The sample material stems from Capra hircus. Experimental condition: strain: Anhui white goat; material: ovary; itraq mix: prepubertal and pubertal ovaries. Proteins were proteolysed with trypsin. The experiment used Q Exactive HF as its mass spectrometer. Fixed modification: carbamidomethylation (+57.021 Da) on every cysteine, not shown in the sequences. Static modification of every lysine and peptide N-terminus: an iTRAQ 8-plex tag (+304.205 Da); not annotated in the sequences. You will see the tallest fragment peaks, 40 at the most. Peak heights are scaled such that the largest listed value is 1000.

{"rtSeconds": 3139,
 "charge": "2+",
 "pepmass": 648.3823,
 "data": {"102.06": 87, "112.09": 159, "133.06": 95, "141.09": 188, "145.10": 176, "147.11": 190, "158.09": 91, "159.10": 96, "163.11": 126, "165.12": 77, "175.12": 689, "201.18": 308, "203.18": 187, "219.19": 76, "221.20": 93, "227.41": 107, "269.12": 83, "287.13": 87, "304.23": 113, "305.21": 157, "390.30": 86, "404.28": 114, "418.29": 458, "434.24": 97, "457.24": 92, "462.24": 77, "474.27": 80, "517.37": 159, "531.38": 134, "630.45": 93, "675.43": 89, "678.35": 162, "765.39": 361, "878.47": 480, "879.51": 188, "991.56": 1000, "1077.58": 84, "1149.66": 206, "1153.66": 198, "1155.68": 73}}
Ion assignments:
- y1 +R, 175.12
- y4 +GLE, 474.27
- y6 +GF, 678.35
- y7 +S, 765.39
- y8 +L, 878.47
- b1 +L, 418.29
- b2 +L, 531.38
- b4 +SG, 675.43
- y1-NH3, 158.09
- y2-NH3, 287.13
- y4-NH3, 457.24
- a1, 390.30
- imm. E, 102.06
- imm. R-NH3, 112.09
Candidate sequences:
1) LLSGFGLER, secure
Molecular formula: C52[13C]7H98N15[15N]O16 | Calculated monoisotopic mass: 1294.7552 Da | Precursor error: -4.0 ppm | Explained intensity: 41% | Bond coverage: 6 of 8 | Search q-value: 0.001 | Observed mass: 1294.750 Da